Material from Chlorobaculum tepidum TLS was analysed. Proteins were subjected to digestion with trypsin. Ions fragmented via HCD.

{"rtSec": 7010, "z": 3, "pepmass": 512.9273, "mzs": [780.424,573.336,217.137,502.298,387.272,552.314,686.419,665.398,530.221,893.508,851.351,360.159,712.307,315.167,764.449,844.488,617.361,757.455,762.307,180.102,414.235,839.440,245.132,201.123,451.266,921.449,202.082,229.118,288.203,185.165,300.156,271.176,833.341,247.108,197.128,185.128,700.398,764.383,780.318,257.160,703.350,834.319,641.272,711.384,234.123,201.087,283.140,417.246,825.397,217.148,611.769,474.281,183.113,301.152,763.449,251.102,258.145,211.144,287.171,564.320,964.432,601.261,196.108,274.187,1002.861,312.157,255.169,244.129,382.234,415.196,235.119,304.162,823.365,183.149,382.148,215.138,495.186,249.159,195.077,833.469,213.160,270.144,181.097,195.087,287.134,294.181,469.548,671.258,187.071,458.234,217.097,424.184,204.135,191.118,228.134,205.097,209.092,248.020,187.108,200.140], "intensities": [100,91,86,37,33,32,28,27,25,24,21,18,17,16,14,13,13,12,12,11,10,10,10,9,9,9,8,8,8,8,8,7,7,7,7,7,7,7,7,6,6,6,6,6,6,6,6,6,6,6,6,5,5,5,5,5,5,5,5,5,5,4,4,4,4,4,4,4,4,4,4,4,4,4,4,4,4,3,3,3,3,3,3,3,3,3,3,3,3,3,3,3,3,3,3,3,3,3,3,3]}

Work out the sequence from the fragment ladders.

With a charge of 3+, the precursor at m/z 512.9273 amounts to 1535.760 Da as a neutral molecule.

y ladder as read from the C-terminus, with water plus a proton (19.018) as the base:
y2 274.187: +255.169 = a gap that may be R + V (this step gives no order)
y3 387.272: +113.085 = L/I
y4 502.298: +115.026 = D
y5 573.336: +71.038 = A
y6 686.419: +113.083 = L/I
y7 757.455: +71.036 = A
y8 844.488: +87.033 = S
From the last y ion to the intact peptide (MH+): 692.28 = a gap of unknown composition

b series, read from the N-terminus, beginning at a proton (1.007):
b2 244.129: +243.122 = a gap that may be D + K, or R + S (this step gives no order)
b3 301.152: +57.023 = G
b4 415.196: +114.044 = N
b5 530.221: +115.025 = D
b7 780.318: +250.097 = a gap that may be C + F, or S + Y (this step gives no order)
b8 851.351: +71.033 = A
b9 964.432: +113.081 = L/I

b 530.221 plus y 844.488 differs from the neutral mass plus two protons by 163.07 = Y

Together the steps give [gap 243.122]GNDYSALADL[gap 255.169], with each open stretch written as its mass. Any L could be I.

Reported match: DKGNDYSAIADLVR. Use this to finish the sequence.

- DK: calculated 243.122, observed 243.122
- VR: calculated 255.170, observed 255.169
Its calculated mass is 1535.758 Da, and the precursor gives 1535.760.

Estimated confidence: 99%
Peak identities: 244.13 (b2); 257.16 (y2-NH3); 274.19 (y2); 283.14 (b3-H2O); 287.17 (y5++); 300.16 (int IAD); 301.15 (b3); 382.15 (b7-NH3++); 387.27 (y3); 414.24 (y8-NH3++); 415.20 (b4); 502.30 (y4); 530.22 (b5); 573.34 (y5); 686.42 (y6); 757.46 (y7); 762.31 (b7-H2O); 780.32 (b7); 833.34 (b8-H2O); 834.32 (b8-NH3); 844.49 (y8); 851.35 (b8); 964.43 (b9)
Probable co-eluting peptide: MLDITYIR (2+), giving 245.13 (b2); 288.20 (y2); 360.16 (b3); 451.27 (y3); 552.31 (y4); 665.40 (y5); 780.42 (y6); 893.51 (y7)